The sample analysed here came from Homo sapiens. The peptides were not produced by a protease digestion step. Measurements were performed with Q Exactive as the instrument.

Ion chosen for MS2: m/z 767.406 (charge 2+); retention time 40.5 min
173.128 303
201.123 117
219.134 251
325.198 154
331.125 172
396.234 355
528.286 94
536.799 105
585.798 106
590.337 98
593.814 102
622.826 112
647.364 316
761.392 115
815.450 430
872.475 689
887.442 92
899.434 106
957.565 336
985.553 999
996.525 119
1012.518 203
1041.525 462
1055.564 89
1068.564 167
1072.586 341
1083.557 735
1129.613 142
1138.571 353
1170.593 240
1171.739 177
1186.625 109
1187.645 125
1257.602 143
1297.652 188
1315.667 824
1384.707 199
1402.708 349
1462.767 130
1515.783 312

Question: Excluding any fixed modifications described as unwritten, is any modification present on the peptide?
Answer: None to report.

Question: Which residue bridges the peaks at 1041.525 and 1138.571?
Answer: The spacing comes out at 97.046. That corresponds to proline (P), residue mass 97.053.

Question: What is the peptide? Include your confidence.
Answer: APRAPPGPAGLSGGESL (very strong)

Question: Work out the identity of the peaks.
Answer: [(201.123, "y2-18"), (219.134, "y2"), (325.198, "b3"), (331.125, "int SGGE"), (396.234, "b4"), (528.286, "b12-17^2"), (536.799, "b12^2"), (590.337, "b6"), (593.814, "b14^2"), (647.364, "b7"), (815.450, "b9"), (872.475, "b10"), (887.442, "y10"), (957.565, "a11"), (985.553, "b11"), (1041.525, "y12"), (1055.564, "b12-17"), (1072.586, "b12"), (1129.613, "b13"), (1138.571, "y13"), (1186.625, "b14"), (1297.652, "b15-18"), (1315.667, "b15"), (1384.707, "b16-18"), (1402.708, "b16"), (1462.767, "y16")]